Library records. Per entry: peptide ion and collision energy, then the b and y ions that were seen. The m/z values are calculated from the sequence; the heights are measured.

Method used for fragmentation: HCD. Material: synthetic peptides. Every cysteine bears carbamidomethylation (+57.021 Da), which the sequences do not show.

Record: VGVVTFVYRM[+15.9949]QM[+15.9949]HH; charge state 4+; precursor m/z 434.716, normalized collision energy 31
156.077	999	y1
157.097	240	b2
256.166	210	b3
293.136	50	y2
345.481	10	y7 3+
355.234	50	b4
378.504	10	y8 3+
436.187	20	y6 2+
440.171	10	y3
456.282	30	b5
511.295	10	b9 2+
517.718	380	y7 2+
527.255	20	y12 3+
567.253	310	y8 2+
603.350	30	b6
640.787	260	y9 2+
691.311	360	y10 2+
740.845	170	y11 2+

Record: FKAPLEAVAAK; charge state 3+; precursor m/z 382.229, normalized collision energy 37
147.113	769	y1
194.631	20	y4 2+
218.150	819	y2
222.634	20	b4 2+
276.171	330	b2
289.187	999	y3
347.208	440	b3
388.255	310	y4
399.740	20	y8 2+
444.261	130	b4
459.293	290	y5
557.345	70	b5
588.335	120	y6
686.387	30	b6
701.419	20	y7
798.472	10	y8

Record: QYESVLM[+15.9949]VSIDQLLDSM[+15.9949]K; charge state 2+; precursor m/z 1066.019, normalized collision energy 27
147.113	20	y1
292.129	180	b2
294.148	80	y2
381.180	190	y3
421.172	200	b3
496.207	310	y4
508.204	90	b4
607.272	120	b5
609.291	210	y5
720.356	110	b6
722.375	130	y6
762.886	20	y13 2+
867.392	110	b7
920.458	60	y16 2+
965.461	320	y8
966.460	220	b8
1001.989	60	y17 2+
1078.545	180	y9
1165.577	999	y10
1166.576	200	b10
1264.645	450	y11
1411.681	440	y12
1524.765	500	y13
1623.833	60	y14
1710.865	120	y15
1839.908	60	y16

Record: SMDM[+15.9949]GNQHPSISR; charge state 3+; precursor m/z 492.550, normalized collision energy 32
175.119	100	y1
219.080	120	b2
262.151	70	y2
280.164	120	y5 2+
334.107	80	b3
348.693	60	y6 2+
375.235	50	y3
462.267	90	y4
469.744	50	y8 2+
498.254	310	y9 2+
559.320	999	y5
571.772	210	y10 2+
629.286	500	y11 2+
694.806	20	y12 2+
696.379	210	y6
824.437	60	y7
938.480	20	y8
995.502	80	y9

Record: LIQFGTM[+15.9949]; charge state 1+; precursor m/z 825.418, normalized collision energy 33
166.053	969	y1
227.175	320	b2
267.101	609	y2
324.122	430	y3
355.234	999	b3
471.191	639	y4

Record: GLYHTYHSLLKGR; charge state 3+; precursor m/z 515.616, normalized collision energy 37
171.113	180	b2
175.119	320	y1
232.140	210	y2
237.163	30	y4 2+
293.705	30	y5 2+
337.221	180	y6 2+
360.235	539	y3
405.751	370	y7 2+
436.706	160	b7 2+
473.319	829	y4
480.222	200	b8 2+
487.283	110	y8 2+
537.806	320	y9 2+
572.283	70	b5
586.404	619	y5
606.336	310	y10 2+
673.436	999	y6
687.867	160	y11 2+
735.346	80	b6
810.494	360	y7
872.405	30	b7
973.558	390	y8
1074.605	360	y9

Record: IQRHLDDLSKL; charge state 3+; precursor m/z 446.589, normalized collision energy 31
132.102	380	y1
260.197	170	y2
268.159	130	b4 2+
324.701	80	b5 2+
347.229	200	y3
382.214	200	b6 2+
398.251	180	b3
439.728	999	b7 2+
496.270	200	b8 2+
535.310	380	b4
539.786	130	b9 2+
603.833	200	b10 2+
612.838	190	y10 2+
648.394	100	b5
763.421	150	b6
878.448	410	b7
991.532	110	b8

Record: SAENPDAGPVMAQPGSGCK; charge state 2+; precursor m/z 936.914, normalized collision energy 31
147.113	10	y1
159.076	120	b2
288.119	120	b3
307.143	40	y2
364.165	70	y3
402.162	130	b4
451.197	30	y4
499.215	10	b5
508.218	40	y5
566.268	10	y11 2+
605.271	999	y6
685.279	70	b7
733.330	90	y7
736.337	260	y15 2+
742.300	90	b8
793.359	10	y16 2+
804.367	160	y8
935.407	170	y9
1069.462	10	b11
1131.529	240	y11
1188.550	310	y12
1259.587	100	y13
1268.558	20	b13
1374.614	20	y14
1471.667	130	y15

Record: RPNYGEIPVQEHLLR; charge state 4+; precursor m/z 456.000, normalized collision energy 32
175.119	110	y1
254.161	90	b2
269.677	40	y4 2+
288.203	70	y2
294.648	20	b5 2+
331.194	160	y8 3+
359.169	20	b6 2+
368.204	200	b3
398.227	60	y6 2+
401.287	70	y3
447.761	180	y7 2+
496.288	769	y8 2+
531.267	100	b4
538.346	180	y4
552.830	40	y9 2+
588.289	180	b5
667.389	210	y5
717.331	999	b6
795.447	509	y6
830.416	50	b7
894.516	170	y7
991.568	80	y8

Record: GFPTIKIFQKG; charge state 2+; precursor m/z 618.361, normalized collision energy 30
204.134	90	y2
205.097	60	b2
302.150	10	b3
332.193	20	y3
467.790	20	y8 2+
516.316	999	y9 2+
589.850	30	y10 2+
592.345	40	y5
720.440	80	y6
757.461	20	b7
833.524	50	y7
934.572	60	y8
1031.625	180	y9

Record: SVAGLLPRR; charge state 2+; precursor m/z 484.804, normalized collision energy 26
175.119	999	y1
187.108	999	b2
391.753	999	y7 2+
428.273	999	y3
782.500	500	y7

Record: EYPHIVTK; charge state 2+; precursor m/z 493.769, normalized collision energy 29
147.113	160	y1
248.160	150	y2
293.113	110	b2
299.190	120	y5 2+
347.229	120	y3
347.716	999	y6 2+
429.248	80	y7 2+
460.313	190	y4
527.225	20	b4
597.372	190	y5
640.309	20	b5
694.425	909	y6
739.377	20	b6
840.425	20	b7